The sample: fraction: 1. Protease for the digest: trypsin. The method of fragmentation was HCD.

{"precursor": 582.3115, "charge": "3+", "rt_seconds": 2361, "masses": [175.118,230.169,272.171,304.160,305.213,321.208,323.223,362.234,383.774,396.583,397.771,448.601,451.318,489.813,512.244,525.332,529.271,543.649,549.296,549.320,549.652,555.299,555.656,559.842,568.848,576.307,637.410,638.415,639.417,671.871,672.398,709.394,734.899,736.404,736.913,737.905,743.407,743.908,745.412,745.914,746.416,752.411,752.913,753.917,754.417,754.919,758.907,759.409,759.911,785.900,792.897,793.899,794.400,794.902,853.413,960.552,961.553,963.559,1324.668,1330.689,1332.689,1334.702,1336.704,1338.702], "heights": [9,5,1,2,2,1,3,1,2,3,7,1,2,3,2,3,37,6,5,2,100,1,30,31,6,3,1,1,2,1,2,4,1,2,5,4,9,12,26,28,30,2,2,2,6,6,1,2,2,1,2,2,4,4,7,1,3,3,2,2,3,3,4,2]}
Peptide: [TMTpro]-GK[TMTpro]PSAS[Phospho]PQER 99%
Mods: a TMTpro tag on the N-terminus, a TMTpro tag on K2 and phosphorylation on S6
Elemental formula: C59[13C]14H124N17[15N]4O25P
Calculated mass: 1743.9166 Da
Precursor error: -2.2 ppm
Explained intensity: 46%
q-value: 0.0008
Precursor neutral mass: 1743.913 Da
Specificity: one end was not made by the enzyme
Identified fragments: {"175.12": "y1", "304.16": "y2", "305.21": "tag ion", "362.23": "b1", "397.77": "b2++", "489.81": "b4++", "512.24": "y4-NH3", "525.33": "b5++", "529.27": "y4", "549.65": "p-H3PO4+++", "559.84": "b6-H3PO4++", "576.31": "p-H2O+++", "672.40": "b8-H3PO4++", "736.91": "b9-H3PO4++", "785.90": "b9++", "853.41": "y8-H3PO4"}